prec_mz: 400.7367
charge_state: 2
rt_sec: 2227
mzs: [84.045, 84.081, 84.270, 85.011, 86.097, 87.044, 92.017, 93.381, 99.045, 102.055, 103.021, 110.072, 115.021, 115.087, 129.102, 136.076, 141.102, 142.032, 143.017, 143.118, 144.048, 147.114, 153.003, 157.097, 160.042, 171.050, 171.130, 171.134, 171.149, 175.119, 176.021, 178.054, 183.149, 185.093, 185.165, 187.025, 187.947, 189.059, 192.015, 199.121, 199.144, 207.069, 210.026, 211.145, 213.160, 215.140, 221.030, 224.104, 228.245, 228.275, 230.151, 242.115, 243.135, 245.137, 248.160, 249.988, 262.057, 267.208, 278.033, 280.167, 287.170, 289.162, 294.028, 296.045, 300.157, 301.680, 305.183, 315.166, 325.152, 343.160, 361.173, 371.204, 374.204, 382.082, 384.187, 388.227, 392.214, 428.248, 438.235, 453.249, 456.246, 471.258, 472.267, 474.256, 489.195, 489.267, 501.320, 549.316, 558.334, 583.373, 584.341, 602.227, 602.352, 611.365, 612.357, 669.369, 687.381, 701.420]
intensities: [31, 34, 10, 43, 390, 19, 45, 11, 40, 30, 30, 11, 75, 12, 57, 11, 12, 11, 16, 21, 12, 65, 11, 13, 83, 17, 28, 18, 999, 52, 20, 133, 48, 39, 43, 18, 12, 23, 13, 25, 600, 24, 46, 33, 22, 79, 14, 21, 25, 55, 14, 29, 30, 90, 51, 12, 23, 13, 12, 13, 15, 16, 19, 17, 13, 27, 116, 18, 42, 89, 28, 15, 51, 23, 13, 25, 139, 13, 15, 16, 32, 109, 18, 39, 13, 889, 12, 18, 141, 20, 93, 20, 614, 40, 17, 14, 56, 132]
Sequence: LEGIVNR
Probability: 90%
Modified residues: none | Error: +4.5 ppm | Share of listed intensity explained: 15% | Measured neutral mass: 799.459 Da
Fragment matches: imm(E-18) (84.045); imm(L/I) (86.097); imm(E) (102.055); y1 (175.119); a2 (215.140); b2 (243.135); y2 (289.162); b3 (300.157); y3-17 (371.204); y3 (388.227); precursor-17^2 (392.214); y4 (501.320); y5 (558.334); y6-18 (669.369); y6 (687.381)
Likely also present: VVLPSGTK, 2+, precursor 400.75. Ions: y1 (147.114); b2 (199.144); y2 (248.160); y3 (305.183); y5 (489.267); y6 (602.352); y7 (701.420)

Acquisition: The sample originates from Temnothorax nylanderi. Enzymatic digestion was performed using trypsin. Spectra were acquired by HCD fragmentation; the instrument was Q Exactive HF.